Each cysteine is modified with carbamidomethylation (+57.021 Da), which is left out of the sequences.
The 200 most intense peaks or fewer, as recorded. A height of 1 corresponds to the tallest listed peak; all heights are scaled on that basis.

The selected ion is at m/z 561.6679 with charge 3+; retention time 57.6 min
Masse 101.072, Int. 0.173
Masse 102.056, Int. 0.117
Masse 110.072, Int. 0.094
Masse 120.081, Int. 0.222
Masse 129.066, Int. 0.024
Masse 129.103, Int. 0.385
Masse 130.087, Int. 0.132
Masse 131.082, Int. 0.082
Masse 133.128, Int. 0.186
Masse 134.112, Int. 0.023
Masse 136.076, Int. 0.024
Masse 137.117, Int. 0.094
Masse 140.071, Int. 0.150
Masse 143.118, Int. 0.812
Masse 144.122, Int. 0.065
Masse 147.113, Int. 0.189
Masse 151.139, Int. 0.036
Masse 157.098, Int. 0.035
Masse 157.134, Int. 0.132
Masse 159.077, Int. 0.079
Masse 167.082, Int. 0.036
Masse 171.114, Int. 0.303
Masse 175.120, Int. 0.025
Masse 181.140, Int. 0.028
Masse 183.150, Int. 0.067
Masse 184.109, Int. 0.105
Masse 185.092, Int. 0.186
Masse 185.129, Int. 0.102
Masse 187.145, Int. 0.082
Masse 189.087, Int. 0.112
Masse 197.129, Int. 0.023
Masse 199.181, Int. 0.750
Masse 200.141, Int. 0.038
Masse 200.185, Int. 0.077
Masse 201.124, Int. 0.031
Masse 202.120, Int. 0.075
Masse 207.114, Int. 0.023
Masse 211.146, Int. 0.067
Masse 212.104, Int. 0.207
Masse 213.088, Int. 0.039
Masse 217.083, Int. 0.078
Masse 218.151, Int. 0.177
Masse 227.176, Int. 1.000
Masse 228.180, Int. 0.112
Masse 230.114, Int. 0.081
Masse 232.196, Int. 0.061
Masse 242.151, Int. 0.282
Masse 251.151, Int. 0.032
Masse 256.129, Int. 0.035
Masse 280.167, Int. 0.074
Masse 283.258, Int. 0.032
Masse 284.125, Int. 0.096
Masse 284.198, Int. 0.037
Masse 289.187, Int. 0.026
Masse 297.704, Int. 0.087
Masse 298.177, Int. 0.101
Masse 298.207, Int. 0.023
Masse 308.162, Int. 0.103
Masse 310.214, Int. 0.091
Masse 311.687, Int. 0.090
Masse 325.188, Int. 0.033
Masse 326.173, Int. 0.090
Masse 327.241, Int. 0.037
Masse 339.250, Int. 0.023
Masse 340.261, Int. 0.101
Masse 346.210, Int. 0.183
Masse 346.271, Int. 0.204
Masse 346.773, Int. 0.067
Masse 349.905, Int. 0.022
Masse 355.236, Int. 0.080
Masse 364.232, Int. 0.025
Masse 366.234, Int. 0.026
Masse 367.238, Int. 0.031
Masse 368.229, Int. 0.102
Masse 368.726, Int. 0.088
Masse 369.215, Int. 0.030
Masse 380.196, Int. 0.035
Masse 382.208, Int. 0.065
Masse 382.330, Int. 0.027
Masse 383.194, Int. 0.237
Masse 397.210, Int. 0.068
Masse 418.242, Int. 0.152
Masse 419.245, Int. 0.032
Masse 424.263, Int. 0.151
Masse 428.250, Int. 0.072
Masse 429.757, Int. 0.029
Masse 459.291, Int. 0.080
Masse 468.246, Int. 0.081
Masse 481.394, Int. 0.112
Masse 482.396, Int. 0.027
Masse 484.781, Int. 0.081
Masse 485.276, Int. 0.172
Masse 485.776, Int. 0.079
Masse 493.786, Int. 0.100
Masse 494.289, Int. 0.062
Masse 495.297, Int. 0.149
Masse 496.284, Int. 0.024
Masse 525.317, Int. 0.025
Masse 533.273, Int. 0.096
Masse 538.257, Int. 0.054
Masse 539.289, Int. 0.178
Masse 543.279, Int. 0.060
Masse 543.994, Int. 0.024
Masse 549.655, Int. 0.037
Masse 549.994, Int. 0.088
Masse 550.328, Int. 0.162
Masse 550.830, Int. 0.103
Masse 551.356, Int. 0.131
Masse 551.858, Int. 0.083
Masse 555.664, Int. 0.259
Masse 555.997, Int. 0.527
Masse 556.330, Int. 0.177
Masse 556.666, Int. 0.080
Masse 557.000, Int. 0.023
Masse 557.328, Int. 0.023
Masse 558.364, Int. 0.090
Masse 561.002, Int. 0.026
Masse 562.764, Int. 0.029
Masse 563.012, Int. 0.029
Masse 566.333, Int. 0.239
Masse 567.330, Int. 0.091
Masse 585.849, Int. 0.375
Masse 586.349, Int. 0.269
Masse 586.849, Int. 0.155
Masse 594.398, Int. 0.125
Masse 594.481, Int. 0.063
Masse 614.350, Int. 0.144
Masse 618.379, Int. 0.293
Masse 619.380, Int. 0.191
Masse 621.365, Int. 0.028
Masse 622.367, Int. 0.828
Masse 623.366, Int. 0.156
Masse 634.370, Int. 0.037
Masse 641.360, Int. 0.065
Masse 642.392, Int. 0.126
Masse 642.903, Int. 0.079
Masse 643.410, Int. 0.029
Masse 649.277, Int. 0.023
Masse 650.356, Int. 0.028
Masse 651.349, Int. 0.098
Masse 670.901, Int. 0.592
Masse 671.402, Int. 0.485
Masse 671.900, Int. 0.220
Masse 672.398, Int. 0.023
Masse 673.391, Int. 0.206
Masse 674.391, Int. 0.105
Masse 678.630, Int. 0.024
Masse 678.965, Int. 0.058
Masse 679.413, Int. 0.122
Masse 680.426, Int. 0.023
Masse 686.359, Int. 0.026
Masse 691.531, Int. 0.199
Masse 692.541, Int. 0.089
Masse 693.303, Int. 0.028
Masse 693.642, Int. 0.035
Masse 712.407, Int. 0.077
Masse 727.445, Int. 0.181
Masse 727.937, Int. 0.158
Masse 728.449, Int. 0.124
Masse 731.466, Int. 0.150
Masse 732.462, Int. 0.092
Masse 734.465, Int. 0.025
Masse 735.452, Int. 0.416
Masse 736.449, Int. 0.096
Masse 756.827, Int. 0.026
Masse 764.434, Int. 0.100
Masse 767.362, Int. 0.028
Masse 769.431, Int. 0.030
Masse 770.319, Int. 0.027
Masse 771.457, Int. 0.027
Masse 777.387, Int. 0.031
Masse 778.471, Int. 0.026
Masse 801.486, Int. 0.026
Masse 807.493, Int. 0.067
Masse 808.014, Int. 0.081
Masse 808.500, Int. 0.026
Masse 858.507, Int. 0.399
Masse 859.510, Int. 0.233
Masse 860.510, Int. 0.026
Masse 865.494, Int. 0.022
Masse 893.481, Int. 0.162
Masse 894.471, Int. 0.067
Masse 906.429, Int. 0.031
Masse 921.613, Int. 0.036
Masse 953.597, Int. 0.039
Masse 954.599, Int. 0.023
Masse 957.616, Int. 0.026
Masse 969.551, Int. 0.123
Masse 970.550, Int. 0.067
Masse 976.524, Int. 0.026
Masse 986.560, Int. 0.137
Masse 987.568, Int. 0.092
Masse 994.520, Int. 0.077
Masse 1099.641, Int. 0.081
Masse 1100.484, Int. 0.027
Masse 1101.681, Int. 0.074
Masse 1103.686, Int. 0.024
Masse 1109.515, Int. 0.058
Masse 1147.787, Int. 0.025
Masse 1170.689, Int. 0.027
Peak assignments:
ion	m/z
y(1)	147.11
y(2)	218.15
y(3)	289.19
y(4)	346.21
y(5)	459.29
y(6)	558.36
y(7)	673.39
y(8)	801.49
y(9)	858.51
y(9)^2	429.76
y(10)	986.56
y(10)^2	493.79
y(11)	1099.64
y(11)^2	550.33
y(12)	1170.69
y(12)^2	585.85
y(13)^2	642.39
y(14)^2	670.90
y(15)^2	727.45
b(2)	230.11
y(1)-H2O	129.10
y(1)-NH3	130.09
y(2)-H2O	200.14
y(2)-NH3	201.12
y(10)-H2O^2	484.78
y(10)-NH3^2	485.28
b(2)-H2O	212.10
b(2)-NH3	213.09
b(3)-H2O	325.19
b(3)-NH3	326.17
b(4)-H2O	382.21
b(4)-NH3	383.19
b(5)-H2O	495.30
b(5)-NH3	496.28
b(6)-H2O	566.33
b(7)-H2O	679.41
a(1)	101.07
a(2)	202.12
prec-H2O^3	555.66
prec-NH3^3	556.00
GLA internal	242.15
IGL internal	284.20
IGLA internal	355.24
y(10)-NH3^2 M+1	485.78
y(10)^2 M+1	494.29
y(11)^2 M+1	550.83
prec-NH3^3 M+1	556.33
prec-NH3^3 M+2	556.67
prec-NH3^3 M+3	557.00
y(12)^2 M+1	586.35
y(12)^2 M+2	586.85
y(14)^2 M+1	671.40
y(14)^2 M+2	671.90
y(14)^2 M+3	672.40
y(7) M+1	674.39
y(9) M+1	859.51
y(9) M+2	860.51
y(10) M+1	987.57
Leading candidate: QTIGLALQGKDVLGAAK (99%)
Formula: C74H131N21O23
Theoretical neutral mass: 1681.9727 Da
Precursor error: +5.5 ppm
From protein: Probable ATP-dependent RNA helicase DDX10 (DDX10, Q13206)
Protein positions: 98-114
Organism: Homo sapiens
Residues the ladder does not order: Q1-T2

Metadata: Derived from Homo sapiens. Sample details: extract: whole proteome; method: triplex SILAC (light/medium/heavy), basic reversed-phase fractionation, Q Exactive; silac mix: light DMSO, medium lenalidomide 1 uM, heavy lenalidomide 10 uM; fraction: 13. The proteins had been digested by trypsin. Which fragmentation method? HCD.